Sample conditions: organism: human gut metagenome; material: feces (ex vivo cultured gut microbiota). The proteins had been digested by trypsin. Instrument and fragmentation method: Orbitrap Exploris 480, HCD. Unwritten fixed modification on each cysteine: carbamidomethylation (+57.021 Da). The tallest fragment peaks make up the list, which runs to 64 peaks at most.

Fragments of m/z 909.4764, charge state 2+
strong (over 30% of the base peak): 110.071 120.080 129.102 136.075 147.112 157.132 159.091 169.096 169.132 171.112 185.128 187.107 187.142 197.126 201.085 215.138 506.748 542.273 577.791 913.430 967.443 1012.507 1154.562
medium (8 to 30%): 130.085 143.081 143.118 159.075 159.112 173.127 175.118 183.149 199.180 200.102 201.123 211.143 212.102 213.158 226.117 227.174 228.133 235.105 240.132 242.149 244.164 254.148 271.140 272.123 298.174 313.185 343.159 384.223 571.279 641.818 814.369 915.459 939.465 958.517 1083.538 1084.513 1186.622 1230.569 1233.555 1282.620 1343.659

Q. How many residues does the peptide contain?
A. It contains 17 residues.

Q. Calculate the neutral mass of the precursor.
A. (m/z − 1.00728) × 2 = 1816.938 Da.

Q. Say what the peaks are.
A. 201.085 = b2 | 571.279 = b5 | 814.369 = b7 | 913.430 = b8 | 1012.507 = b9 | 506.748 = b9 2+ | 1083.538 = b10 | 542.273 = b10 2+ | 1154.562 = b11 | 577.791 = b11 2+ | 1282.620 = b12 | 641.818 = b12 2+ | 242.149 = int. VAA | 271.140 = int. AAQ | 313.185 = int. AQL | 343.159 = int. NEV | 384.223 = int. AAQL | 120.080 = immonium F

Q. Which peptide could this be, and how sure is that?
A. EANKQNEVVAAQLASVF
Estimated confidence: near certain
Could also be: -

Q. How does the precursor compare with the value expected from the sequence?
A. The deviation from the calculated m/z of 909.4732 is +3.5 ppm.

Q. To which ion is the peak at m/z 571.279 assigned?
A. mz=571.279; ion=b5; description=the first 5 residues (EANKQ), charge 1+

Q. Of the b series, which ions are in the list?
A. b2, b5, b7, b8, b9, b10, b11 and b12.